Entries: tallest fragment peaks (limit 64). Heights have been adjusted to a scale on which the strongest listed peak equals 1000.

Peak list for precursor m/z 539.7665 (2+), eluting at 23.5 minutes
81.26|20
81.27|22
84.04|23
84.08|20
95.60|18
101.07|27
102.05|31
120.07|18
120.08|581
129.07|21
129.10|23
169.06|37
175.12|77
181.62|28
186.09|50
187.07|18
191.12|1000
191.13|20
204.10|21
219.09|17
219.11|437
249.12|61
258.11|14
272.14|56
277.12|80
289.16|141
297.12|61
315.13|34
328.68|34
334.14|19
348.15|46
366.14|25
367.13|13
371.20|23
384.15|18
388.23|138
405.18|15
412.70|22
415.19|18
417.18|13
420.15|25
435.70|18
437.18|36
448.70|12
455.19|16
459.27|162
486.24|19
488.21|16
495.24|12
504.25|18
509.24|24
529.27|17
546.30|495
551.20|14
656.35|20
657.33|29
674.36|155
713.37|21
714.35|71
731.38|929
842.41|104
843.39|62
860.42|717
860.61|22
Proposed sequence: AFEGQSAVNR
Posterior probability: 0.99
Modified residues: none | Calculated monoisotopic mass: 1077.5203 Da | Error: -1.7 ppm | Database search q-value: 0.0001 | Source protein: Protein BOLA4, chloroplastic/mitochondrial (BOLA4, Q9LF68) | Residues: 138-147 | Taxon: Arabidopsis thaliana | Precursor neutral mass: 1077.518 Da
Peaks accounted for: y(1) (175.12); y(2) (289.16); y(3) (388.23); y(4) (459.27); y(5) (546.30); y(6) (674.36); y(7) (731.38); y(8) (860.42); y(9)^2 (504.25); b(2) (219.11); b(3) (348.15); b(4) (405.18); y(2)-17 (272.14); y(3)-17 (371.20); y(5)-17 (529.27); y(6)-17 (657.33); y(6)-18^2 (328.68); y(7)-18 (713.37); y(7)-17 (714.35); y(8)-18 (842.41); y(8)-17 (843.39); y(9)-18^2 (495.24); a(2) (191.12); int(EG-18) (169.06); int(GQ) (186.09); int(EG) (187.07); int(FE-28) (249.12); int(FE) (277.12); int(EGQ-18) (297.12); int(EGQ) (315.13); int(FEG) (334.14); E-18 immonium (84.04); Q immonium (101.07); E immonium (102.05); F immonium (120.08)

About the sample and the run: Sample organism: Arabidopsis thaliana. Sample conditions: genotype: DCS1 overexpression (YFP tag); treatment: immunoprecipitation bait DCS1 (YFP tag). The digestion used trypsin. The mass spectrometer used was Orbitrap Fusion, with HCD as the fragmentation method.